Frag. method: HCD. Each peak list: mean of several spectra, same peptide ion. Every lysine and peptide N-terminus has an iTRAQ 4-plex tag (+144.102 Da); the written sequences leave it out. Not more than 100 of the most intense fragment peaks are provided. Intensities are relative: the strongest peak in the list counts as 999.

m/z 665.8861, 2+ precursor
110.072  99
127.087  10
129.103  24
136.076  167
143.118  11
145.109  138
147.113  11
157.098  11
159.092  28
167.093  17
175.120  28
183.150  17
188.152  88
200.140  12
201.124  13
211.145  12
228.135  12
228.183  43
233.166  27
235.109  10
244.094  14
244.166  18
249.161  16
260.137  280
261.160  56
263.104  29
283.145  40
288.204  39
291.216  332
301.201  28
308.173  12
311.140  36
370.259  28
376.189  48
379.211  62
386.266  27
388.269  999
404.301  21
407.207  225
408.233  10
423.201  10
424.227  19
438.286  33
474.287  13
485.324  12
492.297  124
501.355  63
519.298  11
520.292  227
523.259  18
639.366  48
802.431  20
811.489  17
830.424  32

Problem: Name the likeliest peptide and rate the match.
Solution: DFLFYIPK, 0.99

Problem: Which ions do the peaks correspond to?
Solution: 136.08 Y immonium; 145.11 whole tag; 183.15 internal IP-CO; 211.15 internal IP; 233.17 internal FL-CO; 260.14 b1; 261.16 internal FL; 283.15 internal FY-CO; 291.22 y1; 311.14 internal FY; 370.26 y2-H2O; 379.21 a2; 388.27 y2; 407.21 b2; 408.23 internal FLF; 424.23 internal LFY; 492.30 a3; 501.36 y3; 520.29 b3; 802.43 a5; 811.49 y5; 830.42 b5

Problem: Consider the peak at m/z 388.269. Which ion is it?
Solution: The annotation at m/z 388.269 is y2, which stands for the last 2 residues (PK), charge 1+.

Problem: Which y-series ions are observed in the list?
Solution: y1, y2, y3 and y5.